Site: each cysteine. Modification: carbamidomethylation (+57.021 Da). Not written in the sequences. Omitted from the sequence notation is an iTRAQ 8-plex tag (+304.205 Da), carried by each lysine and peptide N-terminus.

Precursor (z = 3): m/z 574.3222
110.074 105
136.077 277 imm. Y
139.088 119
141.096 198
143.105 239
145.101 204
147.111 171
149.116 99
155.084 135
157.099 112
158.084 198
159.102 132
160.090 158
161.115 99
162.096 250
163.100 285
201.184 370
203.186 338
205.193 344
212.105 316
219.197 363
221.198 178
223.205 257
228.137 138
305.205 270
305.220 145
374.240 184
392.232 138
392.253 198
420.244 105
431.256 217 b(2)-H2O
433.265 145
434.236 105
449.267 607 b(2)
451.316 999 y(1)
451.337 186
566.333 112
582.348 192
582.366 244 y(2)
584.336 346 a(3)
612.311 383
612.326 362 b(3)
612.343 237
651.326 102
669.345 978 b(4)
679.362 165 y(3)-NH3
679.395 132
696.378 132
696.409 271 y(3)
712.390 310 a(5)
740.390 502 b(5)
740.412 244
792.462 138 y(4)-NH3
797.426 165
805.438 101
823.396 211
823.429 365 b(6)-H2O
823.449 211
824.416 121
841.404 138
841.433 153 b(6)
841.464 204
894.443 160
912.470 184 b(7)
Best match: SGYGATALNMK
Probability correct: 0.99
Modifications: only the fixed ones | Molecular formula: C61[13C]14H125N19[15N]2O22S | Matched intensity: 40% | Bond coverage: 9 of 10 | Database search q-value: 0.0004 | Taxon: Felis catus | Neutral mass: 1719.945 Da | Residues whose order the peaks leave open: S1-G2

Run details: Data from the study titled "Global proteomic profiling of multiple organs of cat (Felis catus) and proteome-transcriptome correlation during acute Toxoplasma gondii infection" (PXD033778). Material from Felis catus was analysed. Sample details: time: 7 days post-infection. Protease: trypsin. Instrument = TripleTOF 5600.